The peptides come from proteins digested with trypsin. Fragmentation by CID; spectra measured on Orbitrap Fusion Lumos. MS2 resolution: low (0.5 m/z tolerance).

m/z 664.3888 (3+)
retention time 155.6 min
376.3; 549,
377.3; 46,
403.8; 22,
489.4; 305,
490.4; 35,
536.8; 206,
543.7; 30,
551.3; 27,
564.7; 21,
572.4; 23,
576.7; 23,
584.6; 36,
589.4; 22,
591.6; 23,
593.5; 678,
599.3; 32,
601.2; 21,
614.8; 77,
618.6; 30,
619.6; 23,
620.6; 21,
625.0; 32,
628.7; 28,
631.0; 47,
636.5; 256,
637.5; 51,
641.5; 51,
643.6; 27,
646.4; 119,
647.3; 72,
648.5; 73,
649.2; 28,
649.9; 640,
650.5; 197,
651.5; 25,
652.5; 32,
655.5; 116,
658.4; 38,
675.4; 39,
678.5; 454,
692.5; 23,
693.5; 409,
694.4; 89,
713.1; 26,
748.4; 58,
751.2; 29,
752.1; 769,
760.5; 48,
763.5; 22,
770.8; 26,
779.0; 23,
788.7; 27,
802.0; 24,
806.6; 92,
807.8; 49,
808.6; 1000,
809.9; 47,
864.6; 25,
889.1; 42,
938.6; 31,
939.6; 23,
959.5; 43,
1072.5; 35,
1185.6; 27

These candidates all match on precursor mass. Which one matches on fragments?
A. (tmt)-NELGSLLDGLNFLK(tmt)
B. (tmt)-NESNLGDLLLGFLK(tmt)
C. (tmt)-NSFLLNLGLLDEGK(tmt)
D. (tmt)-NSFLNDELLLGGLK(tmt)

Answer: B
The b and y ions that match come to 5 for A, 9 for B, 2 for C and 5 for D.

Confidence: 0.99
What each peak is:
808.6 b13++
752.1 b12++
593.5 b9++
649.9 b10++
376.3 y1+
678.5 b11++
693.5 y4+
489.4 y2+
636.5 y3+
536.8 b8++
646.4 a4+
806.6 y5+
694.4 y4+ 13C
637.5 y3+ 13C
377.3 y1+ 13C
959.5 b7+
675.4 y4-H2O+
490.4 y2+ 13C
1072.5 b8+
1185.6 b9+